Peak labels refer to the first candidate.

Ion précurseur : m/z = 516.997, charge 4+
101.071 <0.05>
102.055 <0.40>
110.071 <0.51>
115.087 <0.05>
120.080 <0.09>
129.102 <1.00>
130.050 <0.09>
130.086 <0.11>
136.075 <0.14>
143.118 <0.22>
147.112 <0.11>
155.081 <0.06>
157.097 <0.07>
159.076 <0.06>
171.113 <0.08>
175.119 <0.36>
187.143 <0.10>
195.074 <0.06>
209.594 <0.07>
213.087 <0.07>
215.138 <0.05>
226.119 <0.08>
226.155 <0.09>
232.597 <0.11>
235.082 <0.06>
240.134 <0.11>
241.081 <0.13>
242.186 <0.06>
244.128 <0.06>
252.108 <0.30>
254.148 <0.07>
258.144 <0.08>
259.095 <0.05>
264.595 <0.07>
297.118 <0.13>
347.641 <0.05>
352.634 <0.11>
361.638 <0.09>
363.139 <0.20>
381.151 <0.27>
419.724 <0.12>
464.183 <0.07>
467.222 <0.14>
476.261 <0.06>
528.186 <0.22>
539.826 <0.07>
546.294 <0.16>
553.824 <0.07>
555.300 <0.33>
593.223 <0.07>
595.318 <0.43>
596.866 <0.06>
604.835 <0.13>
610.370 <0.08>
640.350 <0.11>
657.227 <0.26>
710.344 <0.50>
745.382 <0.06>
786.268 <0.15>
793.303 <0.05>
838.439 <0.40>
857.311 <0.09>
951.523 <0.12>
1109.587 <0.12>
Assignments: immonium E (102.055); immonium H (110.071); int. VG-CO (129.102); immonium Y (136.075); int. AV-CO (143.118); int. VG (157.097); int. GT (159.076); int. AV (171.113); y_1 (175.119); int. TI-CO (187.143); int. TI (215.138); b_2-NH3 (235.082); int. VGT-H2O (240.134); int. IK (242.186); int. KD (244.128); b_2 (252.108); int. VGT (258.144); b_4 2+ (264.595); b_3-H2O (363.139); b_3 (381.151); y_6 2+ (419.724); y_3 (467.222); y_7 2+ (476.261); b_4 (528.186); y_9-H2O 2+ (546.294); y_9 2+ (555.300); y_4 (595.318); y_10 2+ (604.835); y_11 2+ (640.350); b_5 (657.227); y_5 (710.344); b_6 (786.268); b_7-CH4SO (793.303); y_6 (838.439); b_7 (857.311); y_7 (951.523); y_9 (1109.587)
Assignment: HNEM[+15.9949]EEAVGTIKDKYER
Estimated confidence: confident, 99%
Other contenders: none in contention
Modified residues: oxidation on M4
Theoretical neutral mass: 2063.9582 Da
Bonds covered: 13 of 16
From protein: Serine/threonine-protein kinase MRCK beta (CDC42BPB, Q9Y5S2)
Location: 748-764
Protein's organism: Homo sapiens
Observed mass: 2063.959 Da
Residues the ladder does not order: H1-N2, G9-T10, Y15-E16

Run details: Species: Homo sapiens. Conditions of this sample: strain: HUVEC (primary human umbilical vein endothelial cells); material: endothelial cells; treatment: interleukin 1-beta; extract: cytoplasmic fraction; method: Q Exactive, data-dependent acquisition, label-free. The proteins had been digested by trypsin. Frag. method: HCD.